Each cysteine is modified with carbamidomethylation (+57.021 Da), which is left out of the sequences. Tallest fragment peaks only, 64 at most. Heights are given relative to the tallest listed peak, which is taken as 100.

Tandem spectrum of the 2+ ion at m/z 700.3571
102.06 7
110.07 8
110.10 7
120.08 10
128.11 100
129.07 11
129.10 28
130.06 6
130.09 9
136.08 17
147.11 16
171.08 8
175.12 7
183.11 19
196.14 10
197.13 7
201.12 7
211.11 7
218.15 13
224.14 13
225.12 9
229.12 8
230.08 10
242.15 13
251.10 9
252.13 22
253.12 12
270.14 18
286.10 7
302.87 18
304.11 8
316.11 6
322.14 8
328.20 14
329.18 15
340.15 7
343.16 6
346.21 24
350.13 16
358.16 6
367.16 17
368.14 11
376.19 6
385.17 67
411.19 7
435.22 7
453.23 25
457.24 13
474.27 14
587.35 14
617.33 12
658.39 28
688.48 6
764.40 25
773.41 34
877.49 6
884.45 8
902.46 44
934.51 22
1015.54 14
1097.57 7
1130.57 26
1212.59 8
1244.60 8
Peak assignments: 102.06 = immonium E, 128.11 = a(1), 129.10 = y(1)-H2O, 130.09 = y(1)-NH3, 147.11 = y(1), 201.12 = y(2)-NH3, 218.15 = y(2), 229.12 = internal DL, 230.08 = internal ND, 242.15 = a(2), 252.13 = b(2)-H2O, 253.12 = b(2)-NH3, 270.14 = b(2), 316.11 = internal EDA, 328.20 = y(3)-H2O, 329.18 = y(3)-NH3, 340.15 = internal DLE-H2O, 343.16 = internal NDL, 346.21 = y(3), 358.16 = internal DLE, 367.16 = b(3)-H2O, 368.14 = b(3)-NH3, 385.17 = b(3), 457.24 = y(4)-NH3, 474.27 = y(4), 587.35 = y(5), 658.39 = y(6), 773.41 = y(7), 884.45 = y(8)-H2O, 902.46 = y(8), 1015.54 = y(9), 1130.57 = y(10), 1244.60 = y(11)
First choice: [Acetyl]-LNDLEDALQQAK - 70%
Precursor neutral mass: 1398.700 Da

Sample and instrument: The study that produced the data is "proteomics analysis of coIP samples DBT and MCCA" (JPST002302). In terms of species, the sample is from Mus musculus. Sample conditions: genotype: wild type; treatment: IgG control pull-down. Digest: trypsin. The measurements used Q Exactive as the mass spectrometer and HCD for fragmentation.